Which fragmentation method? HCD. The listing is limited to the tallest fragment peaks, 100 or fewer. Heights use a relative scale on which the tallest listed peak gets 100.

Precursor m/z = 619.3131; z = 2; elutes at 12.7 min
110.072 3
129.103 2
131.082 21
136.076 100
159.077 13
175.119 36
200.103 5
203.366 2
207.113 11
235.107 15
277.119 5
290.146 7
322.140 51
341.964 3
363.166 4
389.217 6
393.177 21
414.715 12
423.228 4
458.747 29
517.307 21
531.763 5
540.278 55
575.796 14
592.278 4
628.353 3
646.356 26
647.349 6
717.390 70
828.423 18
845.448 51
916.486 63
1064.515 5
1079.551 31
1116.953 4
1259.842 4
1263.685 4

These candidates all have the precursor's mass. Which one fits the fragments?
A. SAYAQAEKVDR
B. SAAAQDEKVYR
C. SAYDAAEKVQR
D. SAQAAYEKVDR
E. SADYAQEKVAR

SAYAQAEKVDR, listed as A. Matches among the b and y ions: 17 for A, 5 for B, 8 for C, 10 for D and 5 for E.

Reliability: 0.99
Annotated peaks:
175.119	y1
290.146	y2
389.217	y3
517.307	y4
646.356	y5
717.390	y6
845.448	y7
423.228	y7^2+
916.486	y8
458.747	y8^2+
1079.551	y9
540.278	y9^2+
575.796	y10^2+
159.077	b2
322.140	b3
393.177	b4
592.278	b6
828.423	y7-17
414.715	y7-17^2+
531.763	y9-17^2+
131.082	a2
200.103	int AQ
207.113	int AY-28
235.107	int AY
363.166	int YAQ
136.076	Imm-Y